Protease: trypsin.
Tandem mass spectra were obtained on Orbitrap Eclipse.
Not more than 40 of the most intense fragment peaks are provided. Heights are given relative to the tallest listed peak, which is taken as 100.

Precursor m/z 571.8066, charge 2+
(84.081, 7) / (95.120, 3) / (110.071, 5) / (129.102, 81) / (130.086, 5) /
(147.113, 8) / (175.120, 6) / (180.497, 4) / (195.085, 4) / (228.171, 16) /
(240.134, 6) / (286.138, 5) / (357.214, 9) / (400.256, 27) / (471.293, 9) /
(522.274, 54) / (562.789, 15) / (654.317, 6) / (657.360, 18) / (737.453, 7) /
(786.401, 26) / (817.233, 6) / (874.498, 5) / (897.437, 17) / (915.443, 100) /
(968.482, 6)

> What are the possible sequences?
VKEEGEAPGVK
How sure: very strong, 99%

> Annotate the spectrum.
y9 = 915.443, y1-H2O = 129.102, y10 2+ = 522.274, y4 = 400.256, y8 = 786.401, y7 = 657.360, b9 = 897.437, b2 = 228.171, b3 = 357.214, y5 = 471.293, y1 = 147.113, Imm-K-NH3 = 84.081, b6-H2O = 654.317, y1-NH3 = 130.086